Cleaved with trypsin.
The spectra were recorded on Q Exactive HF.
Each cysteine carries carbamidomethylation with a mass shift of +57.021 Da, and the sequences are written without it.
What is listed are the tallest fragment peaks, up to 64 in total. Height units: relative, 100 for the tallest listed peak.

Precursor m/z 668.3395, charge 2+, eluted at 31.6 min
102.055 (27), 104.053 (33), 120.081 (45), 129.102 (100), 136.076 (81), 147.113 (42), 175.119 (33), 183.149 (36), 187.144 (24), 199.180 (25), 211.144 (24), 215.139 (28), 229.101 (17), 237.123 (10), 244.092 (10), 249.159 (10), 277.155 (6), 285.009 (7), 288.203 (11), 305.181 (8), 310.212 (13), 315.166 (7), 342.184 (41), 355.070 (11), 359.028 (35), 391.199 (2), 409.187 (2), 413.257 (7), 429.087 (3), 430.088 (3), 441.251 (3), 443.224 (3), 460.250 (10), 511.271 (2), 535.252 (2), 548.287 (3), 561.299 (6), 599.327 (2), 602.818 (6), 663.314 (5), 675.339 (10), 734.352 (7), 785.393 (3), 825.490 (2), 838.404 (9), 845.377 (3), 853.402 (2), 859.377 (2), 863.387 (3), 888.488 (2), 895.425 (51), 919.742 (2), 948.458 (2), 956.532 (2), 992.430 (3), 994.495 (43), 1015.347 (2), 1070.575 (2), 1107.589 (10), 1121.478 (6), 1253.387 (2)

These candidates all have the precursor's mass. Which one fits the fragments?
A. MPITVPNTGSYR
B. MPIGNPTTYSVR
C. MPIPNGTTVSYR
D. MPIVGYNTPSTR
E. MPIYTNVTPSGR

D: MPIVGYNTPSTR. How many b and y ions does each candidate match? 7 for A, 6 for B, 6 for C, 11 for D and 6 for E.

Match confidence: 99%
Interpreted peaks:
m/z 175.119: y1
m/z 460.250: y4
m/z 561.299: y5
m/z 675.339: y6
m/z 838.404: y7
m/z 895.425: y8
m/z 994.495: y9
m/z 602.818: y11++
m/z 229.101: b2
m/z 342.184: b3
m/z 441.251: b4
m/z 443.224: y4-NH3
m/z 413.257: a4
m/z 310.212: int(PIV)
m/z 104.053: M immonium
m/z 136.076: Y immonium